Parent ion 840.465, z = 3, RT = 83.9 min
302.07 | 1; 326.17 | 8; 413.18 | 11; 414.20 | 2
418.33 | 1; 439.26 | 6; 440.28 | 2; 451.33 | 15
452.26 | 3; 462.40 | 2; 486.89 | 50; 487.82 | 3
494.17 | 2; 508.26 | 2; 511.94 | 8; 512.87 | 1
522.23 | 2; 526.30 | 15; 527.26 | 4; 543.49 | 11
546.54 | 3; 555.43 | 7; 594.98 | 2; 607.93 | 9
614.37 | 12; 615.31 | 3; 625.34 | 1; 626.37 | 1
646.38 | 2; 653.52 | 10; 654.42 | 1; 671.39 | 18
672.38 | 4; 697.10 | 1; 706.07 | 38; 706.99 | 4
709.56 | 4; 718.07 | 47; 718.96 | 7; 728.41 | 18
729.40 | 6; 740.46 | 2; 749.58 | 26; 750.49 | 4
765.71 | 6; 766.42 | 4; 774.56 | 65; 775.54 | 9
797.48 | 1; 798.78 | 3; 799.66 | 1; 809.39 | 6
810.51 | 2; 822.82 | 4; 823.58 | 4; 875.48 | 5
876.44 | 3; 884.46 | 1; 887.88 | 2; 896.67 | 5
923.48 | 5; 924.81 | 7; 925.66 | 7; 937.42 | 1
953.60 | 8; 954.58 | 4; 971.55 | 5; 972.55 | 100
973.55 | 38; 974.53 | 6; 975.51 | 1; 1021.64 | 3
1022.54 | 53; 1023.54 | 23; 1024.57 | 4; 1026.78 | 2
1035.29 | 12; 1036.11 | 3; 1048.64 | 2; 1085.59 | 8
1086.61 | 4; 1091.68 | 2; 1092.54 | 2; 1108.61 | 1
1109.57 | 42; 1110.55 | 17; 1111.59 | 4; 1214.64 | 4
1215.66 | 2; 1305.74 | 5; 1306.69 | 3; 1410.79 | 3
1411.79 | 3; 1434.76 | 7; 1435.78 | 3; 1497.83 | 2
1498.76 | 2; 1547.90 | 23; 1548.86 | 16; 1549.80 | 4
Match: (tmtpro)-INNYNVSPVELPFGGYK(tmtpro) (0.99)
Modifications: a TMTpro tag on the N-terminus and a TMTpro tag on K17
Elemental formula: C105[13C]14H181N23[15N]4O32
Calculated mass: 2518.3717 Da
Backbone bonds with an ion: 14 of 16
Protein's organism: Homo sapiens
Neutral mass: 2518.373 Da
Cleavage: one end was not made by the enzyme
Residues the ladder does not order: P8-V9
Annotation:
ion	m/z
y1	451.33
y2	614.37
y3	671.39
y4	728.41
y5	875.48
y6	972.55
y6(2+)	486.89
y7	1085.59
y7(2+)	543.49
y8	1214.64
y8(2+)	607.93
y10	1410.79
y10(2+)	706.07
y11	1497.83
y11(2+)	749.58
b1	418.33
b3	646.38
b4	809.39
b5	923.48
b6	1022.54
b6(2+)	511.94
b7	1109.57
b9	1305.74
b9(2+)	653.52
b10	1434.76
b10(2+)	718.07
b11	1547.90
b11(2+)	774.56
b13(2+)	896.67
b15(2+)	953.60
b16(2+)	1035.29
y1 iso1	452.26
y2 iso1	615.31
y3 iso1	672.38
y4 iso1	729.40
b4 iso1	810.51
y5 iso1	876.44
y6 iso1	973.55
b6 iso1	1023.54
y7 iso1	1086.61
b7 iso1	1110.55
y8 iso1	1215.66
b9 iso1	1306.69
y10 iso1	1411.79
b10 iso1	1435.78
y11 iso1	1498.76
b11 iso1	1548.86

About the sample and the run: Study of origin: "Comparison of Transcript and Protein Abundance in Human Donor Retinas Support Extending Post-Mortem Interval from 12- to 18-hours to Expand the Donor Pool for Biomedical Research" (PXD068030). The sample is from Homo sapiens. The sample: material: retina (macular punch inferior to fovea); mixed in multiplex: post-mortem interval 12 h and 18 h, 7 donors; fraction: high pH fraction 32% acetonitrile. Proteolytic enzyme: trypsin. Fragmentation was carried out by CID, with Orbitrap Eclipse as the instrument. Expect fragment mass errors of up to 0.5 m/z.